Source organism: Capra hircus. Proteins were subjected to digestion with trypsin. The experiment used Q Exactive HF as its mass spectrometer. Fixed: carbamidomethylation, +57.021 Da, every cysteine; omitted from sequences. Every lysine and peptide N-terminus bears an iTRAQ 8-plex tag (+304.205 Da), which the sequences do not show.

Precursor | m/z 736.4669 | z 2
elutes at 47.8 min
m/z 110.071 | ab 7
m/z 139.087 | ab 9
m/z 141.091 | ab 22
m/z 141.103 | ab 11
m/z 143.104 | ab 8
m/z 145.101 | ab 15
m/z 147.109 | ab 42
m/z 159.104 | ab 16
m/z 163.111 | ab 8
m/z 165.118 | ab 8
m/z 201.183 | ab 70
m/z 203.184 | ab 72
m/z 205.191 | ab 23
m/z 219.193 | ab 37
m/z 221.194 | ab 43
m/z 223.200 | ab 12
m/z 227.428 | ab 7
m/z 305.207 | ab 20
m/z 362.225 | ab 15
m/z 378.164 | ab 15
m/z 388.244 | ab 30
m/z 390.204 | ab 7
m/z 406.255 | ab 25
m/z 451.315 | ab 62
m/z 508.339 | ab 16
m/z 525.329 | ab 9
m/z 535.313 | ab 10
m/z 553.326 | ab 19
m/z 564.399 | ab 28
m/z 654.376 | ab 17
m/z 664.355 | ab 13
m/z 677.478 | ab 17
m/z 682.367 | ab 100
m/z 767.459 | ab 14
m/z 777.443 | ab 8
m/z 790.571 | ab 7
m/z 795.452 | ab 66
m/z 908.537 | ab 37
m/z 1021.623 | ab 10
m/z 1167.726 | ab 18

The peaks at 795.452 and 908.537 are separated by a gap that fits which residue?
A gap of 113.085 fits leucine or isoleucine (L/I), residue mass 113.084.

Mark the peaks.
y1 at 451.315, y2 at 564.399, y3 at 677.478, y4 at 790.571, b1 at 406.255, b2 at 553.326, b3 at 682.367, b4 at 795.452, b5 at 908.537, b6 at 1021.623, b2-18 at 535.313, b3-18 at 664.355, b4-18 at 777.443, a2 at 525.329, a3 at 654.376, a4 at 767.459

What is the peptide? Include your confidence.
- TFEIIIK - 99%

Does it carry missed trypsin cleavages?
Missed sites: 0.

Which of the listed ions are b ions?
b1, b2, b3, b4, b5 and b6.

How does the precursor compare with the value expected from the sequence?
Since the calculated m/z is 736.4708, the error works out to -5.3 ppm.

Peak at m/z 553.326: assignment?
m/z 553.326 is identified as b2, representing the first 2 residues (TF), charge 1+.